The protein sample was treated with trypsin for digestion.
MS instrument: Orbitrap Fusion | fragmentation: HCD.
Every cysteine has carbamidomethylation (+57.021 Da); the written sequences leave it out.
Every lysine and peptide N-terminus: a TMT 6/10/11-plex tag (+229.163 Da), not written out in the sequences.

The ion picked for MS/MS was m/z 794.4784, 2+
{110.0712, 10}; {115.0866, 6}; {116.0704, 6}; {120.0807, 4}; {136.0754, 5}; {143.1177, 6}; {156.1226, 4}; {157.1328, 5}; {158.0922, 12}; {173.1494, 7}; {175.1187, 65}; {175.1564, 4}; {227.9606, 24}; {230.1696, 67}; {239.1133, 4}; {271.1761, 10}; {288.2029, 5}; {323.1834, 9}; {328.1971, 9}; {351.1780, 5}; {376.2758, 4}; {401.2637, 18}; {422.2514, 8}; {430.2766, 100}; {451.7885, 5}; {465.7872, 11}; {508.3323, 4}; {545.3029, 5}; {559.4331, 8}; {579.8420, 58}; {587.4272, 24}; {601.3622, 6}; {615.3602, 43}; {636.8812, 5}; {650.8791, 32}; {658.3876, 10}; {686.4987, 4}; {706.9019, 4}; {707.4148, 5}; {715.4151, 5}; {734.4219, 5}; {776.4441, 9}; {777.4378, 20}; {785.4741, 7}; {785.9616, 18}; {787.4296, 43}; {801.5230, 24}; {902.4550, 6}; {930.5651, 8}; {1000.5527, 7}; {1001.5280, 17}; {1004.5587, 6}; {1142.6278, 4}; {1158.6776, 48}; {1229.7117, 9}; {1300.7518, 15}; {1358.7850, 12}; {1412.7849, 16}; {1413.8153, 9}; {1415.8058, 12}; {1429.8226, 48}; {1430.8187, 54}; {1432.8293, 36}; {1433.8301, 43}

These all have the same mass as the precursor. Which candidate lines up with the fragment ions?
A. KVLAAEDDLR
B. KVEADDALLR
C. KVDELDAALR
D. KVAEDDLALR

C, which is KVDELDAALR.

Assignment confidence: firm, 99%
Marked peaks: {"y1+ +R": 175.12, "y2+ +L": 288.20, "y4+ +AA": 430.28, "y5+ +D": 545.30, "y6+ +L": 658.39, "y7+ +E": 787.43, "y8+ +D": 902.46, "y9+ +V": 1001.53, "b1+ +K": 587.43, "b2+ +V": 686.50, "b3+ +D": 801.52, "b4+ +E": 930.57, "b6+ +LD": 1158.68, "b6++": 579.84, "b7+ +A": 1229.71, "b7++": 615.36, "b8+ +A": 1300.75, "b8++": 650.88, "b9++ +L": 707.41, "y1-NH3+": 158.09, "y2-NH3+": 271.18, "a1+": 559.43, "parent-H2O++": 785.47, "parent-NH3++": 785.96, "intact tag": 230.17}